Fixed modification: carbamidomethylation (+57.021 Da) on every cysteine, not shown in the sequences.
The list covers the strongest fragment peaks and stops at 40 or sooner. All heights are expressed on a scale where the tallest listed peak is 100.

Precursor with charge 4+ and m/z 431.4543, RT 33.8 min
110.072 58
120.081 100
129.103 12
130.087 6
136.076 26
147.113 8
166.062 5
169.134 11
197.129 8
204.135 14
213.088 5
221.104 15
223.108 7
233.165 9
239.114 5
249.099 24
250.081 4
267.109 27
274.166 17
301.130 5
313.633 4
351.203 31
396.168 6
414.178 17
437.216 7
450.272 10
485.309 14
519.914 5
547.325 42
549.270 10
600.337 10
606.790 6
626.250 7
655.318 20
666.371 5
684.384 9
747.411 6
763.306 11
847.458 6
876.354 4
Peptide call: FEHPN[+0.9840]SYYHPVFGK
Match confidence: very high, 99%
PTMs: deamidation on N5
Formula: C83H107N19O22
Precursor mass error: +2.5 ppm
Share of listed intensity explained: 85%
Explained peaks: 110.07 imm(H) | 120.08 imm(F) | 129.10 y1-H2O+ | 130.09 y1-NH3+ | 136.08 imm(Y) | 147.11 y1+ | 169.13 int. PV-CO | 197.13 int. PV | 204.14 y2+ | 213.09 int. PN[+0.9840] | 239.11 int. EH-CO | 249.10 int. EH-H2O | 267.11 int. EH | 274.17 y5++ | 301.13 int. YH | 313.63 b5++ | 351.20 y3+ | 396.17 b3-H2O+ | 414.18 b3+ | 437.22 y11+++ | 450.27 y4+ | 547.33 y5+ | 549.27 y9++ | 606.79 y10++ | 626.25 int. PN[+0.9840]SYY | 655.32 y11++ | 684.38 y6+ | 763.31 int. PN[+0.9840]SYYH | 876.35 b7+

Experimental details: The sample was taken from Homo sapiens. Enzyme: trypsin. Fragmentation method: HCD.